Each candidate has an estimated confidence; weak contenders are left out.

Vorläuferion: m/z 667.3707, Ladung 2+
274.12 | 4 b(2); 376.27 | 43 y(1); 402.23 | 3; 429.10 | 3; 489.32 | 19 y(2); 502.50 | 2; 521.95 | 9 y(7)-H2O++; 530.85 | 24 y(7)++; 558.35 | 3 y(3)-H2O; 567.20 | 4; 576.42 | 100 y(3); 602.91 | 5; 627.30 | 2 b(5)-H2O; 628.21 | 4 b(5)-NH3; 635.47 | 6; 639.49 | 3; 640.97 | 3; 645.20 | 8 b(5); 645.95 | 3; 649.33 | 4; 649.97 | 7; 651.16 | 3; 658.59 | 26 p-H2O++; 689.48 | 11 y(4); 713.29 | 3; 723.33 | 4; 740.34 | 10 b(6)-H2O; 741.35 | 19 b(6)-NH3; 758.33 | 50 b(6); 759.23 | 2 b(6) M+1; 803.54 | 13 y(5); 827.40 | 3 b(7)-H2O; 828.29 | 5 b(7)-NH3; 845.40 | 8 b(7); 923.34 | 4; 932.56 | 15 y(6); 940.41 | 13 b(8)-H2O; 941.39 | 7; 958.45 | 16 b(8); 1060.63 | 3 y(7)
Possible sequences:
- SWQENISLK(+229.16) (confidence 0.99)
Elemental formula: C57[13C]4H97N14[15N]O18
Calculated monoisotopic mass: 1332.7241 Da
Bonds covered: 7 of 8
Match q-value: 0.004
Protein: DNA-binding protein SMUBP-2 (IGHMBP2, P38935)
Protein positions: 30-38
Organism: Homo sapiens
Neutral mass: 1332.727 Da
Residues the ladder does not order: S1-W2

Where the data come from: The origin of the sample is Homo sapiens. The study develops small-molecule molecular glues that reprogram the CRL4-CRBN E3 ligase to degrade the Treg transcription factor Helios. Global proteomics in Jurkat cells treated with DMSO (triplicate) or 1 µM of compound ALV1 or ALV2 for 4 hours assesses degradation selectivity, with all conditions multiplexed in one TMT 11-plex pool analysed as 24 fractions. Conditions of this sample: run type: fraction series; strain: Jurkat; material: cells; health: T-cell acute lymphoblastic leukemia cell line; time: 4 hours; tmt channels: vehicle (DMSO) x3, ALV1 1 µM, ALV2 1 µM; fraction: 4. For digestion, trypsin was used. Peptides were fragmented with CID and the spectra were recorded on Orbitrap Fusion Lumos. Fragment masses are of low resolution, good to about 0.5 m/z.